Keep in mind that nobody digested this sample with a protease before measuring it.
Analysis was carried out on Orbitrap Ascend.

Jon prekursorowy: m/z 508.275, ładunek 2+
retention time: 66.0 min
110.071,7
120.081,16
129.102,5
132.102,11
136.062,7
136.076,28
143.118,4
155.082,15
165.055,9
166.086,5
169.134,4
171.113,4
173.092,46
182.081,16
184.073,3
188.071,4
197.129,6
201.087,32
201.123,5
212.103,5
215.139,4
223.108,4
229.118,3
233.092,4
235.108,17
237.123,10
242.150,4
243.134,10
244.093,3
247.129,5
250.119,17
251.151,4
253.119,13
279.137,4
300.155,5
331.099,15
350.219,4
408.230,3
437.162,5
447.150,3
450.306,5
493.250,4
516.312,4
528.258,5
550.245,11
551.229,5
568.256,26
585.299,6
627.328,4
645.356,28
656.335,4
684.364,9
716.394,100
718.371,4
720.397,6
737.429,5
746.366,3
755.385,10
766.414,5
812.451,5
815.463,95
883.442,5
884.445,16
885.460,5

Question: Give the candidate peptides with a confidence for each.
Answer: AEVAERLDL
Posterior probability: 99%
Competing matches: none close

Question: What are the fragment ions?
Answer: {"132.102": "y1", "247.129": "y2", "516.312": "y4", "645.356": "y5", "716.394": "y6", "815.463": "y7", "408.230": "y7²⁺", "201.087": "b2", "300.155": "b3", "656.335": "b6", "884.445": "b8", "229.118": "y2-H2O", "173.092": "a2", "143.118": "internal VA-CO", "171.113": "internal VA"}
Likely co-fragmented peptide: NYIHVGAQL, 2+, precursor 507.77. Ions: b4 528.258, b5 627.328, y7 737.429, b7 755.385, b8 883.442